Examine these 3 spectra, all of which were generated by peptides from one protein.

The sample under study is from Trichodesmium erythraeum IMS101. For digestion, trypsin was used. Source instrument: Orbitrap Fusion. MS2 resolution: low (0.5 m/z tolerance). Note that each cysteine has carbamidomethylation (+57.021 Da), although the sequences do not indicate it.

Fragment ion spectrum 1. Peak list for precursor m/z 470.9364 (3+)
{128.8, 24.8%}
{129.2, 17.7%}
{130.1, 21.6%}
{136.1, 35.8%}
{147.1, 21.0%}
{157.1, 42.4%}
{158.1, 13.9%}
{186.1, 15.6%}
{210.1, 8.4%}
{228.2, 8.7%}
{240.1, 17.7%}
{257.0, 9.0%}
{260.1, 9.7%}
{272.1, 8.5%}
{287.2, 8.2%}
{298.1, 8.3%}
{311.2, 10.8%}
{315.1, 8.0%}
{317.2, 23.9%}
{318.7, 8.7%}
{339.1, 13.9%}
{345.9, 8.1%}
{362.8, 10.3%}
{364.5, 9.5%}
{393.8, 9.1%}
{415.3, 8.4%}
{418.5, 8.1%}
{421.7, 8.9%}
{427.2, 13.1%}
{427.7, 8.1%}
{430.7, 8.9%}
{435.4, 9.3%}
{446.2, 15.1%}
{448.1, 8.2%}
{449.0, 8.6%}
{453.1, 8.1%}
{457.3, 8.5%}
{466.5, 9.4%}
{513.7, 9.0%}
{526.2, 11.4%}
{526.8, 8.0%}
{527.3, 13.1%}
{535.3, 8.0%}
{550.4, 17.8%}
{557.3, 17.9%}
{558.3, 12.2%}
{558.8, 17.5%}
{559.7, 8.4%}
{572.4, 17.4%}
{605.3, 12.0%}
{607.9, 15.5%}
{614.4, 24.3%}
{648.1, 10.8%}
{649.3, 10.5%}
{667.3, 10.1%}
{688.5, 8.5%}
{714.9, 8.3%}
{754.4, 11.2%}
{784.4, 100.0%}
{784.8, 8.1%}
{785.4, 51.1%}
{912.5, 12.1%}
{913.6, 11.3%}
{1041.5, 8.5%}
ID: LANAEKPLQEGIK
Confidence: secure, 99%
Other candidates: none close
Ions assigned: y7 (784.4); a2 (157.1); y3 (317.2); y1 (147.1); y5-NH3 or y10++ (557.3); y4 (446.2); y8 (912.5); b7++ (362.8); y2 (260.1); y9 (1041.5)

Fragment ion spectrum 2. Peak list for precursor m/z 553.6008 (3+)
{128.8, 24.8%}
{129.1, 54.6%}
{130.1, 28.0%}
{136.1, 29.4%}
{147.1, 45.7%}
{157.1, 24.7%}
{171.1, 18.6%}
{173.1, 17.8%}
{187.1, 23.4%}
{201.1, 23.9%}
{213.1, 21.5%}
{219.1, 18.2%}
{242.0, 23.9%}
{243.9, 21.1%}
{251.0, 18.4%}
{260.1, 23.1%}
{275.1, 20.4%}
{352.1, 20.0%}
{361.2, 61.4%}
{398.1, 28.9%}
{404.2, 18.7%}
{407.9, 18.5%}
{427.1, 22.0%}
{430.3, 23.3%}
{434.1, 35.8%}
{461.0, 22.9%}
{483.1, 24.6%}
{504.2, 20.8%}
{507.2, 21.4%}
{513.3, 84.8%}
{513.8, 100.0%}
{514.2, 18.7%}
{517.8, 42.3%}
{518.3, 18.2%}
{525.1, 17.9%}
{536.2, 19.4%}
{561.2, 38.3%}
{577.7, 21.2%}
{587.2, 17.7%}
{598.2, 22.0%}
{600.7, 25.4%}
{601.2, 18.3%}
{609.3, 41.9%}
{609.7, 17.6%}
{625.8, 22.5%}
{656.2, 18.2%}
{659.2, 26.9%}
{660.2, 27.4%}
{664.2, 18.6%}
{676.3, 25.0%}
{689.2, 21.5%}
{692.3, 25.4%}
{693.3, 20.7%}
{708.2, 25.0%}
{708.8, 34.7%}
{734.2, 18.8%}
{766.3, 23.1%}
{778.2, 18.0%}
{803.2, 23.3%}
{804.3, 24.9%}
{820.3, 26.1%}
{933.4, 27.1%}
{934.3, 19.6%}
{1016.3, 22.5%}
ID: GADPTHM(ox)IQMAETLK
Confidence: probable, 95%
Other candidates: none close
Ions assigned: y3 (361.2); b2 or y1-H2O (129.1); y1 (147.1); y10++ (609.3); y5 (561.2); y12++ (708.8); y8 (933.4); y7 (820.3); y6 (692.3); y2 (260.1); y13++ (766.3); b3 (243.9); y8 13C (934.3)

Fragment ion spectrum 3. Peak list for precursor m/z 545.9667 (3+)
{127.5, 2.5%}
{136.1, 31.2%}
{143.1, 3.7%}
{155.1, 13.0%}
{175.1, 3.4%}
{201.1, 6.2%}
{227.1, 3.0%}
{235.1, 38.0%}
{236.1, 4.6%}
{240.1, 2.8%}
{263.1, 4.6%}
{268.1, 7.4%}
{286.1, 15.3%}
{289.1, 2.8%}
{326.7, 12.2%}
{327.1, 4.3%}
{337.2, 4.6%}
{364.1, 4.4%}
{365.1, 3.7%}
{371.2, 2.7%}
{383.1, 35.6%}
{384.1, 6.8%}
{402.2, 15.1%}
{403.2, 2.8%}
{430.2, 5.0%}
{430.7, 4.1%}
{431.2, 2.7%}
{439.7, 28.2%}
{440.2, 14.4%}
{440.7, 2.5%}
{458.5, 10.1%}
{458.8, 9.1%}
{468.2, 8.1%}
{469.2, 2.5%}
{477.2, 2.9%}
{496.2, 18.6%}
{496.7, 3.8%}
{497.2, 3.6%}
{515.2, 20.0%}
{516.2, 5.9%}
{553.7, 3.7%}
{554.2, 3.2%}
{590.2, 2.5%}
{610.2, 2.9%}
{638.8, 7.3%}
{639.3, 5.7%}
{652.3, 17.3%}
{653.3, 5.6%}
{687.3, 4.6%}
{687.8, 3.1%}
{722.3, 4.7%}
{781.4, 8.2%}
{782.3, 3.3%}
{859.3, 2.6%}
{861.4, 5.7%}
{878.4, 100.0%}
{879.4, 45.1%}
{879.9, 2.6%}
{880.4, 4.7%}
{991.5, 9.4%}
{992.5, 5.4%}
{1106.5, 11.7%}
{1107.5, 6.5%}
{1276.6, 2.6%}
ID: YVPGIDIPEHIINR
Confidence: secure, 99%
Other candidates: none close
Ions assigned: y7 (878.4); y7 13C (879.4); a2 (235.1); immonium Y (136.1); y7++ (439.7); y4 (515.2); y8++ (496.2); y5 (652.3); y3 (402.2); y5++ (326.7); y9 (1106.5); y12+++ (458.5); y8 (991.5); y6 (781.4); y11++ (638.8); y9 13C (1107.5); y4 13C (516.2); y7-NH3 (861.4); y5 13C (653.3); y8 13C (992.5); b13-H2O++ (722.3); b2 (263.1); y12++ (687.3); y9++ (553.7); y1 (175.1); y6 13C (782.3); y10++ (610.2); y3 13C (403.2); y2 (289.1); y11 (1276.6)

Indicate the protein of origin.
Methylenetetrahydrofolate reductase (Tery_4692, Q10VR8).

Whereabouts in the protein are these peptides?
GADPTHMIQMAETLK (24-38), YVPGIDIPEHIINR (229-242), LANAEKPLQEGIK (243-255).

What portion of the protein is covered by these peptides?
Coverage: 42 of 296 residues, 14%.